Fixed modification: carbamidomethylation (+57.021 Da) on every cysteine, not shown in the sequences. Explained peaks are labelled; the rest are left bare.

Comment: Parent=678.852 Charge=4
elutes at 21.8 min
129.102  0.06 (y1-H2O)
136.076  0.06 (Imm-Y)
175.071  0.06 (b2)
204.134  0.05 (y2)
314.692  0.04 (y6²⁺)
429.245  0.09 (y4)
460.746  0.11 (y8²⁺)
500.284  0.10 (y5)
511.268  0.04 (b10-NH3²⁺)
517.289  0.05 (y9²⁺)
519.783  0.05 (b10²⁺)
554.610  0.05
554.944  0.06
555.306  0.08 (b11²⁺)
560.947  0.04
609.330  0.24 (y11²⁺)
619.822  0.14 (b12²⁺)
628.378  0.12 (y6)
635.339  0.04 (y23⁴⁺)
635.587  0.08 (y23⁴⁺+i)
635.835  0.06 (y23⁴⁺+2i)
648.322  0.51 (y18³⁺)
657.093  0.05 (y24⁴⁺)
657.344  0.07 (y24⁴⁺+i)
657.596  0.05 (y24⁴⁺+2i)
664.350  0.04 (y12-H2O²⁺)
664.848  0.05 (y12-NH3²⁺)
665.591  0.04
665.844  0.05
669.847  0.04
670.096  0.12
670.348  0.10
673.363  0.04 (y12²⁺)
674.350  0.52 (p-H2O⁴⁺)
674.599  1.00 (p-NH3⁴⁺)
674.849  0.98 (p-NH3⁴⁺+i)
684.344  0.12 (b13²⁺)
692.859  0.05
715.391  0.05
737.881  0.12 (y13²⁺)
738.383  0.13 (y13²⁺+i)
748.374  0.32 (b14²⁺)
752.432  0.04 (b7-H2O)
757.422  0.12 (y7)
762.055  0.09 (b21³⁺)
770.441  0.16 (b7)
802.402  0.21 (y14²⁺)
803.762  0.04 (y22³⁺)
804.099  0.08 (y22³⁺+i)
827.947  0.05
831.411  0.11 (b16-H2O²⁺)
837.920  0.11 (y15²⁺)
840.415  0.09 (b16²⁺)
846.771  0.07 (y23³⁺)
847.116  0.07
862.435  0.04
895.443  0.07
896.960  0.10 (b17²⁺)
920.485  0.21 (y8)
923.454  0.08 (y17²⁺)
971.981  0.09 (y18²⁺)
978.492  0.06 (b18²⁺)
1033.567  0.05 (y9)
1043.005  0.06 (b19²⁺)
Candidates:
#1 SSEKKPLPGNAEEQPSLYEKAPQGK | almost certain, 99%
Mods: none
Formula: C118H190N32O41
Measured neutral mass: 2711.379 Da
Residues whose order the peaks leave open: K4-L7, G9-N10, P15-S16, P22-Q23, G24-K25

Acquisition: The sample: run type: standard. Fragmentation was done with HCD. Material: synthetic peptides.